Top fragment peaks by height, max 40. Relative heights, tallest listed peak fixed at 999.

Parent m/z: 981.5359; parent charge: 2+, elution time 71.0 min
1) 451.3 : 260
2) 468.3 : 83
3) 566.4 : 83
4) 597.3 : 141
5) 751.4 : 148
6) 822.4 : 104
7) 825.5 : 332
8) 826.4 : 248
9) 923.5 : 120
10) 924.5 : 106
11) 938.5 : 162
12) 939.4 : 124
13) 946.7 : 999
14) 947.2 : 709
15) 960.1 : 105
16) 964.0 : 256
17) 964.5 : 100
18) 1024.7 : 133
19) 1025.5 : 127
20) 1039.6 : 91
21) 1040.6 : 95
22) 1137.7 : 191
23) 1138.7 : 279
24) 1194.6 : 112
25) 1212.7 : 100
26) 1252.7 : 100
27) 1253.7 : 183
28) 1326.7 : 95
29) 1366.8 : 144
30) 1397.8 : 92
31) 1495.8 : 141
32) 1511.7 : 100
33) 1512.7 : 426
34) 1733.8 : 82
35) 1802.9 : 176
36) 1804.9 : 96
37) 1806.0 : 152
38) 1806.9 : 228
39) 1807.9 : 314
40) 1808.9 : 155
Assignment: [+304.2071]-YEIDLTTANADK[+304.2071]
ID confidence: firm, 99%
PTMs: a TMTpro tag on the N-terminus and a TMTpro tag on K12; Molecular formula: C74[13C]14H142N16[15N]4O29; Error: -1.5 ppm; Explained intensity: 28%; Protein: Histone protein Lsr2 (KY5_4486, A0A291QDE4); Taxon: Streptomyces formicae; Cleavage: one end was not made by the enzyme
Fragment matches:
451.3  y1
566.4  y2
751.4  y4
822.4  y5
923.5  y6
1024.7  y7
1137.7  y8
1252.7  y9
468.3  b1
597.3  b2
825.5  b4
938.5  b5
1039.6  b6
1511.7  b11
939.4  b5 iso1

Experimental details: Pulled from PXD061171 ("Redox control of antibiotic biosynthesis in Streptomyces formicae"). organism=Streptomyces formicae. Conditions of this sample: material: whole-cell biomass; medium: SFM agar; time: 5 days growth. Protein cleavage by trypsin. Fragmentation by CID; spectra measured on Orbitrap Eclipse. Low-resolution MS/MS; allow 0.5 m/z on fragment masses.